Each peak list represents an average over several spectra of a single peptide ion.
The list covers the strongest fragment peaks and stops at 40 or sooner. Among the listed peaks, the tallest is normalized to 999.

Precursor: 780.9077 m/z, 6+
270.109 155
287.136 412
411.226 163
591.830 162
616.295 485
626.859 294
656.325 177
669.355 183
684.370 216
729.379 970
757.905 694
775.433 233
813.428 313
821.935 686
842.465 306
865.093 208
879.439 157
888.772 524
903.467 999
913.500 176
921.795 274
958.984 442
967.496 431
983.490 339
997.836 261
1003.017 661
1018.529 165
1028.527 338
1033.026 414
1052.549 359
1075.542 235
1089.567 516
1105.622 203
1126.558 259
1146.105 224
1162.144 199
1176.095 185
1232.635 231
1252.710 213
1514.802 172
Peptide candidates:
- NATPITNKFTNTSGFANKTQDVLLVAQYQFDFGLRPSIAYTK (0.90)
Formula: C213H327N55O64
Theoretical neutral mass: 4679.4024 Da
Matched intensity: 50%
Bonds covered: 13 of 41
Protein's organism: Escherichia coli
Residues the ladder does not order: N1-T3, P4-D21, F32-A39, Y40-K42
Fragment assignments:
270.109 155 b3-NH3
287.136 412 b3
411.226 163 y3
591.830 162 ?
616.295 485 ?
626.859 294 y11(2+)
656.325 177 ?
669.355 183 ?
684.370 216 y12(2+)
729.379 970 ?
757.905 694 y13(2+)
775.433 233 ?
813.428 313 y14-NH3(2+)
821.935 686 y14(2+)
842.465 306 ?
865.093 208 ?
879.439 157 ?
888.772 524 ?
903.467 999 y15(2+)
913.500 176 ?
921.795 274 ?
958.984 442 y16-NH3(2+)
967.496 431 y16(2+)
983.490 339 ?
997.836 261 ?
1003.017 661 y17(2+)
1018.529 165 ?
1028.527 338 ?
1033.026 414 ?
1052.549 359 y18(2+)
1075.542 235 ?
1089.567 516 ?
1105.622 203 ?
1126.558 259 b21(2+)
1146.105 224 ?
1162.144 199 ?
1176.095 185 b22(2+)
1232.635 231 b23(2+)
1252.710 213 y11
1514.802 172 y13

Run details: Taxon: Escherichia coli. Fragmentation: HCD.